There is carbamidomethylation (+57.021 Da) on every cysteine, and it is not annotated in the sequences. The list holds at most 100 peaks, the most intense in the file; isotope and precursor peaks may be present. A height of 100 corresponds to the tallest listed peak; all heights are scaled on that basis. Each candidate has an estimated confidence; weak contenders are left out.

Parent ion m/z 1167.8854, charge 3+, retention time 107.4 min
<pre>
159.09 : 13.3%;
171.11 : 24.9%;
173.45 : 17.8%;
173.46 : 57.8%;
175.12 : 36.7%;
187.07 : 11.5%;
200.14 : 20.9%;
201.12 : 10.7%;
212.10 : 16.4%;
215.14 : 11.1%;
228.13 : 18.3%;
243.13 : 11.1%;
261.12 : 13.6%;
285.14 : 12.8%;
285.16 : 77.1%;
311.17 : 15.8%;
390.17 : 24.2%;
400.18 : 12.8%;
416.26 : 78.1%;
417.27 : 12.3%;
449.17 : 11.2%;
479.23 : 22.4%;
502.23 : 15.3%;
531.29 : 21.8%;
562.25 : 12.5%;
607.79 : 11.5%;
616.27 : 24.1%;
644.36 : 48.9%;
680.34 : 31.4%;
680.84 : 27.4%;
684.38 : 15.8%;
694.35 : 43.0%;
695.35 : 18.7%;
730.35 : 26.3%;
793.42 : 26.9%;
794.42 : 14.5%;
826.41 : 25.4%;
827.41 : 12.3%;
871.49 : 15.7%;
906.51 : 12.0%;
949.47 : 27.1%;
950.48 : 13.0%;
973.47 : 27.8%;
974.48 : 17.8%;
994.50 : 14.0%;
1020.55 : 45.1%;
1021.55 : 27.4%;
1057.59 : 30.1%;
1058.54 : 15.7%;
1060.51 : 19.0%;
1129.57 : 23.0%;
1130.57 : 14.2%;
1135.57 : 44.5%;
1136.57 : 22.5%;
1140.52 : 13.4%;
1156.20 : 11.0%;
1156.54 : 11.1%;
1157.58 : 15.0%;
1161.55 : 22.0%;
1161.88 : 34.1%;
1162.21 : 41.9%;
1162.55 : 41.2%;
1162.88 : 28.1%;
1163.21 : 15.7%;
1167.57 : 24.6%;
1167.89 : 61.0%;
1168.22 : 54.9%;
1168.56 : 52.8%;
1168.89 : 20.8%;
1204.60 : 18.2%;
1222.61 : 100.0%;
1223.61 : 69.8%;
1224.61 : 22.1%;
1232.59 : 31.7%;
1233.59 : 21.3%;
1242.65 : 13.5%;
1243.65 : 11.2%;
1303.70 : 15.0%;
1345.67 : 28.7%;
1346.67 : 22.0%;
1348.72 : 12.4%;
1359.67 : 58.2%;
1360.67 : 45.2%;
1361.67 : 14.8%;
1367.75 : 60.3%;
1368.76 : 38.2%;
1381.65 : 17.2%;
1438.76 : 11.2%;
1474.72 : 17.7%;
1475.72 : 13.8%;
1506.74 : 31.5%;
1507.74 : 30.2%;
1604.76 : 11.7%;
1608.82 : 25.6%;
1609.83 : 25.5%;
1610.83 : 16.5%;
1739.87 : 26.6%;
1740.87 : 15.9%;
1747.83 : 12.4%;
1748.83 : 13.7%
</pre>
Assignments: y1 175.12 | y3 416.26 | y4 531.29 | y5 694.35 | y6 793.42 | y7 906.51 | y8 1020.55 | y9 1135.57 | y10 1222.61 | y11 1359.67 | y11++ 680.34 | y12 1506.74 | b4 502.23 | b5 616.27 | b7 826.41 | b8 973.47 | b9 1060.51 | b10 1161.55 | b11 1232.59 | b12 1345.67 | b13 1474.72 | y10-H2O 1204.60 | b11-H2O++ 607.79 | NL-CO internal 200.14 | NP internal 212.10 | IE-CO internal 215.14 | NL internal 228.13 | IE internal 243.13 | FH internal 285.14 | y3 13C 417.27 | y11++ 13C 680.84 | y5 13C 695.35 | y6 13C 794.42 | b7 13C 827.41 | b8 13C 974.48 | y8 13C 1021.55 | y9 13C 1136.57 | b10 13C 1162.55 | y10 13C 1223.61 | y10 13C2 1224.61 | b11 13C 1233.59 | b12 13C 1346.67 | y11 13C 1360.67 | y11 13C2 1361.67 | b13 13C 1475.72 | y12 13C 1507.74
Ranking:
1. ESERNPLFSTAIEENNYFHSDNLVYDLQR isolated at M+1, likely
2. ESERNPLFSTAIEENN(deam)YFHSDNLVYDLQR, unlikely
3. ESERNPLFSTAIEEN(deam)NYFHSDNLVYDLQR, unlikely
Organism: Fusobacterium nucleatum; Neutral mass: 3500.634 Da (M+1 peak)

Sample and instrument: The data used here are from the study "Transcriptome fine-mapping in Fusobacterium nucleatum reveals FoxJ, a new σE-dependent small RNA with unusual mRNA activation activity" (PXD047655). Sample origin: Fusobacterium nucleatum subsp. nucleatum ATCC 23726. Sample details: strain: ATCC 23726; material: cells; genome: NZ_CP028109.1. Proteins were proteolysed with trypsin. Spectra were recorded on Orbitrap Fusion using HCD fragmentation.